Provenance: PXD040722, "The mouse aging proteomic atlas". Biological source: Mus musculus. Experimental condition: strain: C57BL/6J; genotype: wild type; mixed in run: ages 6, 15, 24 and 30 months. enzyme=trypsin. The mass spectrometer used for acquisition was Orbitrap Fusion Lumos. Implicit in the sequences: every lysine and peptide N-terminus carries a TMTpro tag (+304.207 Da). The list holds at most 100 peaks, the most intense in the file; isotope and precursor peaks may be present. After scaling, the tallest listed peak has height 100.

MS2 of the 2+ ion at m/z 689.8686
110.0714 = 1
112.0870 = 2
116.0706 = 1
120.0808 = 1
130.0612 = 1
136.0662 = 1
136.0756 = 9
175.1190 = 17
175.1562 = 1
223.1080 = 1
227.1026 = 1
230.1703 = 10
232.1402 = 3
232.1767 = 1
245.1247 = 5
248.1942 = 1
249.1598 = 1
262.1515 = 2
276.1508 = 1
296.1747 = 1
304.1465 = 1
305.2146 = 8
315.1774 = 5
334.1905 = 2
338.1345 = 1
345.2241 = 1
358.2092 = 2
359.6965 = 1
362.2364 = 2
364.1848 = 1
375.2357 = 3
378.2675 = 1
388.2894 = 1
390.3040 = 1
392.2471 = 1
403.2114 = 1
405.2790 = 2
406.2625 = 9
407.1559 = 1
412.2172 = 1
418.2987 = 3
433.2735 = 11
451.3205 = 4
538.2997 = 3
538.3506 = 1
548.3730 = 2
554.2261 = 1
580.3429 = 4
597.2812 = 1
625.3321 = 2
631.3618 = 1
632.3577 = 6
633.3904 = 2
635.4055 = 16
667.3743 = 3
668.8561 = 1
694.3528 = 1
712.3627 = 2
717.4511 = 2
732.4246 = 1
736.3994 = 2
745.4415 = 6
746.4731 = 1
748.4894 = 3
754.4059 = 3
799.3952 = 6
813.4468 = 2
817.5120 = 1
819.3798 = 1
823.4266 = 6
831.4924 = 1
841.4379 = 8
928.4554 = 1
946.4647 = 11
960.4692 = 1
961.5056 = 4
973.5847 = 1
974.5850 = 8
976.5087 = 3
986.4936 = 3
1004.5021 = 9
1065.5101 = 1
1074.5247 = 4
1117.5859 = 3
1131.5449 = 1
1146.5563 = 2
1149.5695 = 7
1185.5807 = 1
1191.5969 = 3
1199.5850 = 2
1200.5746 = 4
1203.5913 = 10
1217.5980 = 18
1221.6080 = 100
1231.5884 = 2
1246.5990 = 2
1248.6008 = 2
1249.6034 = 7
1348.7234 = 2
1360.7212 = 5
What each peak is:
y_1 175.1190
y_2 262.1515
y_3 375.2357
y_4 538.2997
y_5 625.3321
y_6 712.3627
y_7 799.3952
y_8 946.4647
b_1 433.2735
b_2 580.3429
b_3 667.3743
b_4 754.4059
b_5 841.4379
b_6 1004.5021
b_7 1117.5859
y_2-NH3 245.1247
y_3-NH3 358.2092
y_6-H2O 694.3528
y_8-H2O 928.4554
b_4-H2O 736.3994
b_5-H2O 823.4266
b_6-H2O 986.4936
a_1 405.2790
a_5 813.4468
a_6 976.5087
internal-SSY 338.1345
internal-SYL 364.1848
R-NH3 immonium 112.0870
F immonium 120.0808
Y immonium 136.0756
cleaved tag 305.2146
Leading candidate: QFSSSYLSR 99%
Chemical formula: C55[13C]7H96N14[15N]2O19
Monoisotopic mass: 1377.7213 Da
Mass error: +1.0 ppm
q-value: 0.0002
Taxon: Homo sapiens
Neutral mass: 1377.723 Da
Order not shown by the fragments: none